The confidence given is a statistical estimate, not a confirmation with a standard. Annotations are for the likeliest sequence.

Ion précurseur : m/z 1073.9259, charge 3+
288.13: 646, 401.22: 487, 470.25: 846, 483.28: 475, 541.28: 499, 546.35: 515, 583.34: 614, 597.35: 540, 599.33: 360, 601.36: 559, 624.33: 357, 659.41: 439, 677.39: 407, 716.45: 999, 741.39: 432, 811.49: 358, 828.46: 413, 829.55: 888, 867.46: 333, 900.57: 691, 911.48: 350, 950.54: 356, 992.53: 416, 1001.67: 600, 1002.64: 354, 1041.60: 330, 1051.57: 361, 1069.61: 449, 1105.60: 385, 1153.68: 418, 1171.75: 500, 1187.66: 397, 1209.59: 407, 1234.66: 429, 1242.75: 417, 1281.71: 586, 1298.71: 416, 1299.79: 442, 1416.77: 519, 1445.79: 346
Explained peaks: {"546.35": "y5", "659.41": "y6", "716.45": "y7", "829.55": "y8", "900.57": "y9", "1001.67": "y10", "1171.75": "y12", "1242.75": "y13", "1299.79": "y14", "1445.79": "y30++", "541.28": "b6", "741.39": "b8", "828.46": "b9", "1069.61": "b11", "1298.71": "b14", "624.33": "b7-H2O", "1051.57": "b11-H2O", "1209.59": "b13-H2O", "1002.64": "y10 isotope"}
Assignment: SGDAPITVSQLGTAYVSATTGAVATALGLNALTK
Assignment confidence: 90%
Runners-up: none close
PTMs: none; Calculated mass: 3218.7034 Da; Precursor error: +16.3 ppm; Matched intensity: 49%; Protein: Sidoreflexin (SFXN1, A0A671U582); Residues: 137-170; Observed mass: 3218.756 Da

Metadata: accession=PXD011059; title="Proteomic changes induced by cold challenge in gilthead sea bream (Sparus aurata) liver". The specimen is from Sparus aurata. Recorded for this sample: material: liver (pool of three fish); time: t2 (end of 4-week cold maintenance at 11 °C); medium: experimental feed formulation; setting: recirculating aquaculture system tanks; extract: urea/thiourea/CHAPS protein extract, filter-aided tryptic digest. Protease used: trypsin. For these measurements the instrument was Q-Tof Ultima. Fragments were measured at unit resolution, so match them within 0.5 m/z.